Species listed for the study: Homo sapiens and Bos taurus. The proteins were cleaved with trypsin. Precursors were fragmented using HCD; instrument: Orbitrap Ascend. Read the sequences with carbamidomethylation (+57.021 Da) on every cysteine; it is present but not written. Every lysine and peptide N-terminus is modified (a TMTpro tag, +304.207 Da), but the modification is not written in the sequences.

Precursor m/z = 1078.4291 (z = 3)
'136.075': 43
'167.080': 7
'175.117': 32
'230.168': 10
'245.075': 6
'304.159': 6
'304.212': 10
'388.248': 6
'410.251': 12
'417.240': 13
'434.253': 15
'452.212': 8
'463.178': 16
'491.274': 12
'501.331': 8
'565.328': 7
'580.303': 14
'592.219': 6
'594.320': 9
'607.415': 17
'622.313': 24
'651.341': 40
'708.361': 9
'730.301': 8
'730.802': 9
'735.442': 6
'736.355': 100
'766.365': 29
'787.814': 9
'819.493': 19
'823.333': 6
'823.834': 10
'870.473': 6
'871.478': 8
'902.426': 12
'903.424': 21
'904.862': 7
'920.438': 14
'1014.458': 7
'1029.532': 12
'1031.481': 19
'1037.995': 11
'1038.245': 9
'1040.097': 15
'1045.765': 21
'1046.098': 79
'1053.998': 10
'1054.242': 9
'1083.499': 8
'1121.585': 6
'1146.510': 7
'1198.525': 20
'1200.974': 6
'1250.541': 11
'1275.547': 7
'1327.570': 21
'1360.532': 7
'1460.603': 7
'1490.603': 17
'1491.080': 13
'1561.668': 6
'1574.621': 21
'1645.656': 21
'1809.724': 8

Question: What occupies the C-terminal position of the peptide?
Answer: Arginine [R].

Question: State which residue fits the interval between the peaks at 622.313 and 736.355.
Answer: The interval measures 114.042 and matches asparagine (N), residue mass 114.043.

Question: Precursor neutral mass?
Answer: The m/z less the proton mass (1.00728), all multiplied by 3, is 3232.265 Da.

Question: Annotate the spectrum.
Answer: {"736.355": "b4", "136.075": "Y immonium", "651.341": "y5", "175.117": "y1", "766.365": "y6", "622.313": "b3", "1645.656": "y14-H3PO4", "1327.570": "b9", "1045.765": "precursor-H3PO4^3", "903.424": "y7", "1574.621": "y13-H3PO4", "1198.525": "b8", "1031.481": "y8", "463.178": "int. PSYD", "434.253": "b1", "580.303": "y4", "920.438": "b6", "417.240": "y3", "902.426": "b6-H2O", "491.274": "b2", "823.834": "y14-H3PO4^2 M+1", "594.320": "a3", "787.814": "y13-H3PO4^2", "730.802": "y12-H3PO4^2 M+1", "708.361": "a4", "452.212": "y7^2", "730.301": "y12-H3PO4^2", "1083.499": "b7", "904.862": "y15-H3PO4^2", "1146.510": "y9", "1014.458": "y8-NH3", "1275.547": "y10", "1561.668": "b11", "245.075": "int. DE", "592.219": "int. PSYDE", "823.333": "y14-H3PO4^2", "304.159": "y2"}

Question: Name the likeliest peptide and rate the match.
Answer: EGMNPSYDEYADS(ph)DEDQHDAYLER (0.99)

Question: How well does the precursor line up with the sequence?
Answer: By calculation the m/z is 1078.4332, which means an error of -3.8 ppm.

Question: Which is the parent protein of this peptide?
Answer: FACT complex subunit SSRP1 (SSRP1, Q08945, Homo sapiens), residues 432 to 455 (not unique: other genes encoding it, 1).

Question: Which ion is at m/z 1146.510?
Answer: Assignment for m/z 1146.510: y9, i.e. the last 9 residues (DQHDAYLER), charge 1+.